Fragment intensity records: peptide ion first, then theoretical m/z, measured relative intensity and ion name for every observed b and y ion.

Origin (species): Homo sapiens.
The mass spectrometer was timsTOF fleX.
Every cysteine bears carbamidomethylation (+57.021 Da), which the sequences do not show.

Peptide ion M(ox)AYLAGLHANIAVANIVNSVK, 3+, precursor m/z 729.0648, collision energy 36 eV
566.264	47	b5
586.300	43	b11++
621.819	30	b12++
773.452	39	y7
820.435	50	b16++
844.489	21	y8
845.984	39	y17++
902.526	27	y18++
943.557	49	y9
944.466	39	b9
984.057	55	y19++
1014.594	43	y10
1019.576	100	y20++
1020.041	54	b20++
1058.509	22	b10
1127.678	11	y11

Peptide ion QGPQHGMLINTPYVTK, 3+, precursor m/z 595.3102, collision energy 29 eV
687.366	55	y12++
822.436	100	y7
849.404	22	b8
935.520	86	y8
962.488	15	b9
1048.604	43	y9
1076.531	58	b10

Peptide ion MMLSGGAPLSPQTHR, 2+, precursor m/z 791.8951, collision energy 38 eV
935.506	100	y8
945.453	35	b10
1006.543	9	y9
1063.564	10	y10
1120.586	32	y11
1207.618	77	y12

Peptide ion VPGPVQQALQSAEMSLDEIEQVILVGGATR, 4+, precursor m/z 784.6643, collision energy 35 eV
885.552	100	y9
890.509	21	b9
1013.610	17	y10
1016.025	75	y19++
1018.568	40	b10
1105.600	48	b11
1142.653	89	y11

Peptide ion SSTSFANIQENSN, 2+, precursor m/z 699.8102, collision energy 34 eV
808.384	19	b8
818.364	62	y7
889.401	40	y8
1065.485	100	b10
1123.501	17	y10

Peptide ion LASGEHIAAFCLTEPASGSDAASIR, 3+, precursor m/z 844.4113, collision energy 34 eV
687.847	17	y14++
834.906	43	b16++
850.442	48	b9
863.422	14	y9
878.422	47	b17++
906.933	29	b18++
912.433	15	y18++
934.459	8	y10
950.449	17	b19++
997.510	48	b10
1007.962	38	b20++
1031.512	100	y11
1043.481	51	b21++
1157.541	20	b11
1160.554	29	y12

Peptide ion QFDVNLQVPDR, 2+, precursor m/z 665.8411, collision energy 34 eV
486.267	46	y4
841.453	100	y7
940.521	66	y8
944.484	38	b8
1055.548	41	y9

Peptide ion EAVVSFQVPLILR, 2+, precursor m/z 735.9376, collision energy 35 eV
710.492	19	y6
838.551	51	y7
860.451	51	b8
985.619	98	y8
1070.588	19	b10
1072.651	100	y9
1171.720	19	y10

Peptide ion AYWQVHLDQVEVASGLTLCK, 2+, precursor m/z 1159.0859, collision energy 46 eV
785.373	20	b6
849.450	53	y8
898.457	22	b7
948.518	67	y9
1013.484	100	b8

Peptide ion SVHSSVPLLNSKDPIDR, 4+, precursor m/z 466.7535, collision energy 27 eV
529.285	22	y9++
727.404	85	y13++
944.480	85	y8
1057.564	33	y9
1170.648	100	y10